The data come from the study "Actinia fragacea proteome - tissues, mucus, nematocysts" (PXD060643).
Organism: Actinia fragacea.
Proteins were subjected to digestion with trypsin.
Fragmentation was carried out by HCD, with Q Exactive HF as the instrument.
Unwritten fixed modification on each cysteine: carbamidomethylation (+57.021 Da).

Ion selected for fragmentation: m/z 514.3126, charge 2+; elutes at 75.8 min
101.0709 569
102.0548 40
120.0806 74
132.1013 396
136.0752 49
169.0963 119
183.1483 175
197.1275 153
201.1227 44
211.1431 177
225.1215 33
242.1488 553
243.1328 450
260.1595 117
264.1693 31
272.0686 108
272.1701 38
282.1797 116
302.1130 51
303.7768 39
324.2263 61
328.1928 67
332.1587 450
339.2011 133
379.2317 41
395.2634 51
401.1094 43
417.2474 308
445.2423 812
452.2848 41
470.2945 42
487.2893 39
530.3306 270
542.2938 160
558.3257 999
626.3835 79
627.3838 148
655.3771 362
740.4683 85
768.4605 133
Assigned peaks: y1 +L 132.1013 | y2 +Q 260.1595 | y4 +PI 470.2945 | b2 +LP 211.1431 | b3 +A 282.1797 | b4 +Y 445.2423 | b5 +L 558.3257 | b6 +P 655.3771 | b7 +I 768.4605 | y2-H2O 242.1488 | y2-NH3 243.1328 | y4-H2O 452.2848 | b3-H2O 264.1693 | a2 183.1483 | a4 417.2474 | a5 530.3306 | a6 627.3838 | a7 740.4683 | PA internal 169.0963 | LPI internal 324.2263 | PAY internal 332.1587 | PIQ internal 339.2011 | YLPI internal 487.2893 | PAYLP internal 542.2938 | imm(Q) 101.0709 | imm(Y) 136.0752
Proposed sequence: LPAYLPIQL, 99%
Mods: none | Chemical formula: C51H82N10O12 | Precursor mass error: -0.7 ppm | Share of listed intensity explained: 89% | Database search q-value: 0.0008 | Protein match: Ubiquitin carboxyl-terminal hydrolase (LOC116289644, A0A6P8HA51) | Precursor neutral mass: 1026.611 Da | Specificity: one end was not made by the enzyme